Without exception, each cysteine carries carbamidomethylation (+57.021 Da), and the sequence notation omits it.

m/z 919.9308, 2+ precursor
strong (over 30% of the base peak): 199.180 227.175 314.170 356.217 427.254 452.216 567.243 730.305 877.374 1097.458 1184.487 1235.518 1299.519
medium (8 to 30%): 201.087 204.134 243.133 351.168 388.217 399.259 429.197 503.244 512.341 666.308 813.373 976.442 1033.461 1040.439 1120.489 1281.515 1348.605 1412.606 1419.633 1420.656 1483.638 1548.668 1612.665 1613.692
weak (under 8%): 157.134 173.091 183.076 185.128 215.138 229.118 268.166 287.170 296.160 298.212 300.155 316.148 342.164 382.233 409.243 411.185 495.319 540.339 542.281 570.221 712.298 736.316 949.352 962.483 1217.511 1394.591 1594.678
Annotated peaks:
- 204.134: y2
- 351.168: y3
- 452.216: y4
- 567.243: y5
- 730.305: y6
- 877.374: y7
- 1040.439: y8
- 1097.458: y9
- 1184.487: y10
- 1299.519: y11
- 1412.606: y12
- 1483.638: y13
- 227.175: b2
- 356.217: b3
- 427.254: b4
- 540.339: b5
- 962.483: b9
- 287.170: y3-CH4SO
- 388.217: y4-CH4SO
- 503.244: y5-CH4SO
- 666.308: y6-CH4SO
- 712.298: y6-H2O
- 813.373: y7-CH4SO
- 976.442: y8-CH4SO
- 1033.461: y9-CH4SO
- 1120.489: y10-CH4SO
- 1235.518: y11-CH4SO
- 1281.515: y11-H2O
- 1348.605: y12-CH4SO
- 1394.591: y12-H2O
- 1419.633: y13-CH4SO
- 1594.678: y14-H2O
- 409.243: b4-H2O
- 199.180: a2
- 399.259: a4
- 512.341: a5
- 157.134: AI-CO internal
- 173.091: EA-CO internal
- 183.076: EA-H2O internal
- 185.128: AI internal
- 201.087: EA internal
- 215.138: LE-CO internal
- 229.118: ID internal
- 243.133: LE internal
- 296.160: LEA-H2O internal
- 300.155: AID internal
- 314.170: LEA internal
- 316.148: IDS internal
- 429.197: EAID internal
Plausible peptides:
1. ILEAIDSGYFYDTM(ox)GK - 99%
Molecular formula: C83H123N17O28S; Mass error: +1.4 ppm; Matched intensity: 93%; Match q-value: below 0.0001

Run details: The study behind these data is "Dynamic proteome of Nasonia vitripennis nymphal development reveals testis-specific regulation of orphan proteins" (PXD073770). Sample organism: Nasonia vitripennis. The proteins underwent trypsin digestion. Instrument | Q Exactive HF.